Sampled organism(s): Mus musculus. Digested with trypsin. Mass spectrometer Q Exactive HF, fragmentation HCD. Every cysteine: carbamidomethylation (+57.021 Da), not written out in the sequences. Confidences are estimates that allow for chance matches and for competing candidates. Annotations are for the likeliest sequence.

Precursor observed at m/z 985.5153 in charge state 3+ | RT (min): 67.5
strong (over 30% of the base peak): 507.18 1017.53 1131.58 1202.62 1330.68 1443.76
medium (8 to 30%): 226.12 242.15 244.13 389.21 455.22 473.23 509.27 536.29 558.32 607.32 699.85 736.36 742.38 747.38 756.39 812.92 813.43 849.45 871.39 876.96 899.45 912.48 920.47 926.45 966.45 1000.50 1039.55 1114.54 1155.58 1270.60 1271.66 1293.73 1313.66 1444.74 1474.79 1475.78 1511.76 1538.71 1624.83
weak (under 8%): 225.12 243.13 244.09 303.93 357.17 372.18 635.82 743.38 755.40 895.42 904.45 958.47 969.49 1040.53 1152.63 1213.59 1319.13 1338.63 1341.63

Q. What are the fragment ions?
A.
y4 389.21
y5 536.29
y6 607.32
y7 736.36
y8 849.45
y9 920.47
y10 1017.53
y10++ 509.27
y11 1131.58
y12 1202.62
y13 1330.68
y14 1443.76
b2 244.13
b3 372.18
b4 473.23
b7 755.40
b11 1155.58
b12 1270.60
b12++ 635.82
b13++ 699.85
b14 1511.76
b14++ 756.39
b15 1624.83
b15++ 812.92
b16++ 876.96
b17++ 912.48
b18++ 969.49
y10-NH3 1000.50
y11-NH3 1114.54
y13-NH3 1313.66
b2-H2O 226.12
b4-H2O 455.22
b14-H2O++ 747.38
internal LE-H2O 225.12
internal QI 242.15
internal LE 243.13
internal DQ 244.09
internal DQI 357.17
b15++ isotope 813.43

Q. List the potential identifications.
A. {"KDQTPGKGTLEDQIIQANPALEAFGNAK": "confident"}

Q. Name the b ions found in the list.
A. b2, b3, b4, b7, b11, b12, b13, b14, b15, b16, b17 and b18.

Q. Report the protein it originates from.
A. Myosin-7 (Myh7, Q91Z83), residues 207 to 234.

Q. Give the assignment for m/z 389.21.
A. That's y4 at m/z 389.21, in other words the last 4 residues (GNAK), charge 1+.